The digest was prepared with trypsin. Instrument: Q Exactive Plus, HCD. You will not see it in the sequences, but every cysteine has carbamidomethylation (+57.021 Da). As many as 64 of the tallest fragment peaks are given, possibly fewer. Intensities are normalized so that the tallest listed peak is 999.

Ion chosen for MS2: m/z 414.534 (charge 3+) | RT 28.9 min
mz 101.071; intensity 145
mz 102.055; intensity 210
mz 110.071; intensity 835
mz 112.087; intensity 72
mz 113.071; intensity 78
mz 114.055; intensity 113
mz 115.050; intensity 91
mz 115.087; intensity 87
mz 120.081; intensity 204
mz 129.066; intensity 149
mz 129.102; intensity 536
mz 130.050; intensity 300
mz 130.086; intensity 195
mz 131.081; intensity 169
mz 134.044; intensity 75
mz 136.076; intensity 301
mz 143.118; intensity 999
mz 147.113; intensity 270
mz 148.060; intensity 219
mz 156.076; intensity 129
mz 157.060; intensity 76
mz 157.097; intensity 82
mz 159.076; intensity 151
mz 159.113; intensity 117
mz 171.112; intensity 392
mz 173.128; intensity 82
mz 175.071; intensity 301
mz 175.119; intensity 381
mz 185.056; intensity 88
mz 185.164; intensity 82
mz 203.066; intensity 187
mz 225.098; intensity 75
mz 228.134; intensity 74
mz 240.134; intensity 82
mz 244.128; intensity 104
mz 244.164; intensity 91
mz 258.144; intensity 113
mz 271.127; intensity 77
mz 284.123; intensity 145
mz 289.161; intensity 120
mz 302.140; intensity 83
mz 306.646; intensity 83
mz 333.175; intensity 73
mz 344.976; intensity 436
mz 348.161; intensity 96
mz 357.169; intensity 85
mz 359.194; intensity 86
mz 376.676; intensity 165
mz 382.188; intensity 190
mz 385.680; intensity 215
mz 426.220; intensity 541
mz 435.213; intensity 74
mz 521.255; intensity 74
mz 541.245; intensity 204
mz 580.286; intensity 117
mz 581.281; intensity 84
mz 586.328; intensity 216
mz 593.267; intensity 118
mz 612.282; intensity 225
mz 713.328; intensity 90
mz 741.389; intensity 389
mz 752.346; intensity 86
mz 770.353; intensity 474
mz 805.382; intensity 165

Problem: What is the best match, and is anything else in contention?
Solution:
- DSVAVGTADHNR: 0.99

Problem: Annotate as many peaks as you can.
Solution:
175.12: y1
289.16: y2
426.22: y3
541.25: y4
271.13: y4++
612.28: y5
306.65: y5++
713.33: y6
357.17: y6++
770.35: y7
385.68: y7++
435.21: y8++
203.07: b2
348.16: y6-H2O++
752.35: y7-H2O
376.68: y7-H2O++
185.06: b2-H2O
284.12: b3-H2O
175.07: a2
228.13: AVG internal
240.13: SVA-H2O internal
258.14: SVA internal
110.07: imm. H
112.09: imm. R-NH3

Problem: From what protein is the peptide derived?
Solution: Beta-glucosidase 23 (BGLU23, Q9SR37), residues 429 to 440 (shared; other genes: 2).

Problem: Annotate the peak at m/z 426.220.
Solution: The peak at m/z 426.220 is y3: the last 3 residues (HNR), charge 1+.

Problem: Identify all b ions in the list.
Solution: b2.

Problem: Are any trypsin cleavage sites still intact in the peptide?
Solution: Missed cleavages: none.